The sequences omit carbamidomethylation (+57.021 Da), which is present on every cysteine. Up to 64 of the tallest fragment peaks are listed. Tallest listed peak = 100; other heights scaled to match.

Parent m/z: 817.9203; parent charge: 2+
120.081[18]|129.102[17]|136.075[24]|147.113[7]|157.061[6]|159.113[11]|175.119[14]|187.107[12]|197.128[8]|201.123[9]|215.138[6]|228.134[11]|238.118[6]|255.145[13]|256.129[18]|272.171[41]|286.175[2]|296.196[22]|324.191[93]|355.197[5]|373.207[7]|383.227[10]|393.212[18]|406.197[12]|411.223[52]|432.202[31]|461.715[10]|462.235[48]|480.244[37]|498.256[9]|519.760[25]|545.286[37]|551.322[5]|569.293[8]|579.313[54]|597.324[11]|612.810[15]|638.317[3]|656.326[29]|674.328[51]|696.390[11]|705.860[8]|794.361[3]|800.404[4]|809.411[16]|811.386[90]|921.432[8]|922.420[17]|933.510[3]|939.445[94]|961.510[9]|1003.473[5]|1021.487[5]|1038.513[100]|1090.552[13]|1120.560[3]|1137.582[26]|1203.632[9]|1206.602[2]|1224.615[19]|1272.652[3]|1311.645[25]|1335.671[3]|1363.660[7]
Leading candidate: (pyro)-QLVSSVVQHELCPR
Chance of being right: 0.99
Modified residues: cyclisation to pyroglutamate on the N-terminus
Molecular formula: C70H115N21O22S
Error: +0.9 ppm
Share of listed intensity explained: 85%
Order not shown by the fragments: Q1-L2
Marked peaks:
120.081[18] (n/a)|129.102[17] (n/a)|136.075[24] (n/a)|147.113[7] (n/a)|157.061[6] (n/a)|159.113[11] (internal-VS-CO)|175.119[14] (y1)|187.107[12] (internal-VS)|197.128[8] (a2)|201.123[9] (n/a)|215.138[6] (n/a)|228.134[11] (internal-VQ)|238.118[6] (n/a)|255.145[13] (y2-NH3)|256.129[18] (n/a)|272.171[41] (y2)|286.175[2] (internal-SVV)|296.196[22] (a3)|324.191[93] (b3)|355.197[5] (n/a)|373.207[7] (internal-VSSV)|383.227[10] (a4)|393.212[18] (b4-H2O)|406.197[12] (n/a)|411.223[52] (b4)|432.202[31] (y3)|461.715[10] (y7-NH3²⁺)|462.235[48] (n/a)|480.244[37] (b5-H2O)|498.256[9] (b5)|519.760[25] (y8²⁺)|545.286[37] (y4)|551.322[5] (n/a)|569.293[8] (y9²⁺)|579.313[54] (b6-H2O)|597.324[11] (b6)|612.810[15] (y10²⁺)|638.317[3] (n/a)|656.326[29] (y11²⁺)|674.328[51] (y5)|696.390[11] (b7)|705.860[8] (y12²⁺)|794.361[3] (y6-NH3)|800.404[4] (n/a)|809.411[16] (precursor-NH3²⁺)|811.386[90] (y6)|921.432[8] (y7-H2O)|922.420[17] (y7-NH3)|933.510[3] (a9)|939.445[94] (y7)|961.510[9] (b9)|1003.473[5] (n/a)|1021.487[5] (y8-NH3)|1038.513[100] (y8)|1090.552[13] (b10)|1120.560[3] (y9-NH3)|1137.582[26] (y9)|1203.632[9] (b11)|1206.602[2] (y10-H2O)|1224.615[19] (y10)|1272.652[3] (n/a)|1311.645[25] (y11)|1335.671[3] (a12)|1363.660[7] (b12)

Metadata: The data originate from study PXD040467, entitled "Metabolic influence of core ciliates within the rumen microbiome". The sample originates from Bos taurus. The protease used was trypsin. Source instrument: Q Exactive HF.